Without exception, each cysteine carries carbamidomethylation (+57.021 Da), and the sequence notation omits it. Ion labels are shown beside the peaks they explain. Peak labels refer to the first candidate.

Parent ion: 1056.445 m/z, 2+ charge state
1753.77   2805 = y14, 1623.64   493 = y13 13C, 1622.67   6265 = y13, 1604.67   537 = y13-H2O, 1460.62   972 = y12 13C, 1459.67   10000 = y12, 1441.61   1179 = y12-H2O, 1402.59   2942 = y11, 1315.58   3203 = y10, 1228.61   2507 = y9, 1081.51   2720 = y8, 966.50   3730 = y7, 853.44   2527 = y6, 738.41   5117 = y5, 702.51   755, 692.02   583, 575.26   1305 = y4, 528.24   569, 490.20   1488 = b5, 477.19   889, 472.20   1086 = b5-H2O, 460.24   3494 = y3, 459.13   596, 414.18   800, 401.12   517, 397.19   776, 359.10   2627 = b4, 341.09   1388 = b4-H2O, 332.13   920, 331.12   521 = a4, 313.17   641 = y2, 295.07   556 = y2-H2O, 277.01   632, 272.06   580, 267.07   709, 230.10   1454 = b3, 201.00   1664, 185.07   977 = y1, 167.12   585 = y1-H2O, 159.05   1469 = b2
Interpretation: SAAEMYGSSFDLDYDFQR(+10.01) [firm]
Monoisotopic mass: 2110.8818 Da
Matched intensity: 86%
Cleavages seen: 16 of 17
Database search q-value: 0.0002
Organism: Homo sapiens
Observed mass: 2110.875 Da

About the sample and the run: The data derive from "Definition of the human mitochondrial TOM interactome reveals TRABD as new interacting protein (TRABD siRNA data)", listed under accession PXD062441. Organism(s): Homo sapiens. Cleaved with trypsin. Which instrument and fragmentation? Orbitrap Ascend and HCD. The fragment scans are low resolution (about ±0.5 m/z).